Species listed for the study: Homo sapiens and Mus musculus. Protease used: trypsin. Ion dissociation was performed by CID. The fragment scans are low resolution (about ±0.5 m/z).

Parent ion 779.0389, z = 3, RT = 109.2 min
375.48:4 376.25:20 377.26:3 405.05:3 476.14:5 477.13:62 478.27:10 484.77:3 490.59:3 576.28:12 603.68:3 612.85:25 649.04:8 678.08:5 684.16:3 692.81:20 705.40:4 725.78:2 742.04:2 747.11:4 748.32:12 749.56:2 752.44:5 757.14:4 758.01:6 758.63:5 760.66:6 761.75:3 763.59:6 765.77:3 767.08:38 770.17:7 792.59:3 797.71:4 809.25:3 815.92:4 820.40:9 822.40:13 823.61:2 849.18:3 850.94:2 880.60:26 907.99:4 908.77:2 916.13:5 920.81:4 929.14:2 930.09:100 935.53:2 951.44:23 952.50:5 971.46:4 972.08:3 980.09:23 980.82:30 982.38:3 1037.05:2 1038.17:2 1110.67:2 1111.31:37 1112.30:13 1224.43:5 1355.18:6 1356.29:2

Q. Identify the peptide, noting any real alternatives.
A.
1) [+229.1629]-QYDSVEC[+57.0215]PFC[+57.0215]DEVTK[+229.1629] 99%

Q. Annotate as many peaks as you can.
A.
930.09: b13^2
477.13: y2
1111.31: b7
980.82: b14^2
880.60: b12^2
612.85: y8^2
951.44: b6
692.81: y9^2
376.25: y1
822.40: b5
1112.30: b7 M+1
576.28: y3
748.32: y10-H2O^2
478.27: y2 M+1
820.40: y5
1224.43: y8
952.50: b6 M+1
705.40: y4
815.92: b11^2
907.99: y13^2
377.26: y1 M+1

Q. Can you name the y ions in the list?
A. y1, y2, y3, y4, y5, y8, y9 and y13.

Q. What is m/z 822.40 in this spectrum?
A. Assignment for m/z 822.40: b5, i.e. the first 5 residues (QYDSV), charge 1+.

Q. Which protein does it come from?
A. Cyclin-dependent kinase 9 (Cdk9, Q99J95, Mus musculus), residues 4 to 18.